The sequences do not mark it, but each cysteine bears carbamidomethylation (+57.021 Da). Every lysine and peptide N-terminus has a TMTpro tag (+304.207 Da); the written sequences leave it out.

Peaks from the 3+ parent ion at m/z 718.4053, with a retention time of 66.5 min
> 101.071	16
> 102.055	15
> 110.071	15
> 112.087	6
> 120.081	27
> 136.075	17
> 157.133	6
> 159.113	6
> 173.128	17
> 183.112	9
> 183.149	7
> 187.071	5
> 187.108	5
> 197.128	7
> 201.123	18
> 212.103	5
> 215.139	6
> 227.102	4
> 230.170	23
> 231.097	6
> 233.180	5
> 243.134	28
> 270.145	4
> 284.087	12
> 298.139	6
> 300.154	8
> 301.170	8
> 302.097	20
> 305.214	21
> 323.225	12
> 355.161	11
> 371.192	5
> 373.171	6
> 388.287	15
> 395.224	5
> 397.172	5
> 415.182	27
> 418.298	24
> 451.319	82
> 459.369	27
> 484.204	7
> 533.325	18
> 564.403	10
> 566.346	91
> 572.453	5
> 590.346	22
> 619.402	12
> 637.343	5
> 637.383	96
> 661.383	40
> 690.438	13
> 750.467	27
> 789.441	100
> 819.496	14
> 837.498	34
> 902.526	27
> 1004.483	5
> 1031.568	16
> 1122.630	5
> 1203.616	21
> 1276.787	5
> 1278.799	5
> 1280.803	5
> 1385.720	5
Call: LDGAQLEGDLSLADK 0.99
Mods: only the fixed ones; Formula: C81[13C]14H159N19[15N]4O32; Share of listed intensity explained: 73%; Bond coverage: 13 of 14; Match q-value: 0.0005; Source protein: Protein AHNAK2 (AHNAK2, Q8IVF2); Measured neutral mass: 2152.194 Da
Marked peaks: Imm-Q (101.071), Imm-E (102.055), internal-LS-CO (173.128), internal-LS-H2O (183.112), internal-EG (187.071), internal-LS (201.123), internal-LE-CO (215.139), internal-LE (243.134), internal-EGD-H2O (284.087), internal-LEG (300.154), internal-EGD (302.097), whole tag (305.214), internal-QLE (371.192), internal-GDLS (373.171), internal-LEGD (415.182), b1 (418.298), y1 (451.319), b2 (533.325), y2 (566.346), b3 (590.346), y3 (637.383), b4 (661.383), y4 (750.467), b5 (789.441), y5-H2O (819.496), y5 (837.498), b6 (902.526), b7 (1031.568), y8 (1122.630), b9 (1203.616), b11-H2O (1385.720)

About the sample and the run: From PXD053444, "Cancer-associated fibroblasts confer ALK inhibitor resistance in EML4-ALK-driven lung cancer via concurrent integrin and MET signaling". The sample was obtained from Homo sapiens. Recorded for this sample: run type: fraction series; extract: whole proteome (no phospho-enrichment); tmt channels: vehicle (DMSO) or ALK inhibitor (AL1), monoculture or coculture with fibroblasts, 4 replicates each; fraction: 11. The protease used was trypsin. Precursors were fragmented using HCD; instrument: Q Exactive.